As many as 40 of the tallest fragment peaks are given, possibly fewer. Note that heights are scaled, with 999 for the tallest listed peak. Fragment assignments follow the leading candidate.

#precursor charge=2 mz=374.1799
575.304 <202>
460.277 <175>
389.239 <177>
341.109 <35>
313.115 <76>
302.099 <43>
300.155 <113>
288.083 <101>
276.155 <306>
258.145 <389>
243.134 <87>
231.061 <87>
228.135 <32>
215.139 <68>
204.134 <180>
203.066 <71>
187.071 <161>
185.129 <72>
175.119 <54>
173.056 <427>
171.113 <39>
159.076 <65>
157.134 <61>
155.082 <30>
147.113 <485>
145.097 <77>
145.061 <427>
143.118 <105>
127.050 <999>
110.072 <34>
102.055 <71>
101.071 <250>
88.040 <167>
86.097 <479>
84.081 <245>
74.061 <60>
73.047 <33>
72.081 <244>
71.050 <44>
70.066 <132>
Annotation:
147.11,y1 +K
276.16,y2 +E
389.24,y3 +L
460.28,y4 +A
575.30,y5 +D
173.06,b2 +GD
288.08,b3 +D
258.15,y2-H2O
341.11,b4-H2O
145.06,a2
157.13,int. AL-CO
159.08,int. DA-CO
185.13,int. AL
187.07,int. DA
203.07,int. DD-CO
215.14,int. LE-CO
231.06,int. DD
243.13,int. LE
300.16,int. DAL
302.10,int. DDA
84.08,imm. K-NH3
86.10,imm. L/I
88.04,imm. D
102.06,imm. E
Best hit: GDDALEK, probability 98%
Modifications: none | Chemical formula: C30H50N8O14 | Monoisotopic mass: 746.3446 Da | Precursor error: +0.8 ppm | Explained intensity: 65% | Bond coverage: 5 of 6 | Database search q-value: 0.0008 | Precursor neutral mass: 746.345 Da

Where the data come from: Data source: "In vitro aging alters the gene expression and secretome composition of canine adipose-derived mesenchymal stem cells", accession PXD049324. The sample was obtained from Canis lupus familiaris. Recorded for this sample: strain: adipose-derived mesenchymal stem cells; material: secretome (conditioned culture medium); health: healthy donor; medium: serum-free DMEM low glucose, 48 h; extract: TCA/deoxycholate protein precipitation, trypsin digest. For digestion, trypsin was used. Data were collected on Q Exactive Plus.